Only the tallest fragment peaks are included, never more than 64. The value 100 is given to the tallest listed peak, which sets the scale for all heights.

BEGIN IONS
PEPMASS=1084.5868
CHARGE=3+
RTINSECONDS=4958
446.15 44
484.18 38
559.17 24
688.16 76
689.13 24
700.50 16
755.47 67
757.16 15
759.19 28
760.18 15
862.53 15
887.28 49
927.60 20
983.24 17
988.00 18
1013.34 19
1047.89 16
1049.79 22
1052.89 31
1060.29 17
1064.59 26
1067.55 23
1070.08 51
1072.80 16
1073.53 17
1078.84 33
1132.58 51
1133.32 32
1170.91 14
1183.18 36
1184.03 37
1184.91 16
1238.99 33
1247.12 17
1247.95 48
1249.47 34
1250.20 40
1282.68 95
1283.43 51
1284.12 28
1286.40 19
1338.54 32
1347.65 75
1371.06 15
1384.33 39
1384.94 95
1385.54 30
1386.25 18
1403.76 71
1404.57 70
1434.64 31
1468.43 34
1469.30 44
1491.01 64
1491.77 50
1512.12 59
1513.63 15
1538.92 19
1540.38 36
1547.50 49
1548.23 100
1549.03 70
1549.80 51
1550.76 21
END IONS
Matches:
1. [+229.1629]-SELEAQTGLQILQTGVGQREEAAEVLPR (prob. 99%)
Modified residues: a TMT 6/10/11-plex tag on the N-terminus
Molecular formula: C136[13C]4H236N39[15N]O48
Theoretical neutral mass: 3250.7360 Da
Precursor error: +0.8 ppm
Bond coverage: 15 of 27
From protein: Receptor-type tyrosine-protein phosphatase-like N (Ptprn, Q60673)
Position in protein: 539-566
Protein's organism: Mus musculus
Peak assignments:
- y4, 484.18
- y7, 755.47
- y9, 1013.34
- y18++, 983.24
- y19++, 1047.89
- y21++, 1132.58
- y22++, 1183.18
- y23++, 1247.12
- y24++, 1282.68
- y25++, 1347.65
- y26++, 1403.76
- y27++, 1468.43
- b2, 446.15
- b3, 559.17
- b4, 688.16
- b5, 759.19
- b6, 887.28
- b10, 1286.40
- b11++, 700.50
- b21++, 1249.47
- b24++, 1384.94
- b25++, 1434.64
- b26++, 1491.01
- b14-H2O++, 862.53
- prec-H2O+++, 1078.84
- b4 iso1, 689.13
- b5 iso1, 760.18

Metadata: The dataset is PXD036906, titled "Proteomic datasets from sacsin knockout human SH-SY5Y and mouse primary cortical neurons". Species of origin: Mus musculus. The protease used was trypsin. Fragmentation method: CID. The fragment scans are low resolution (about ±0.5 m/z).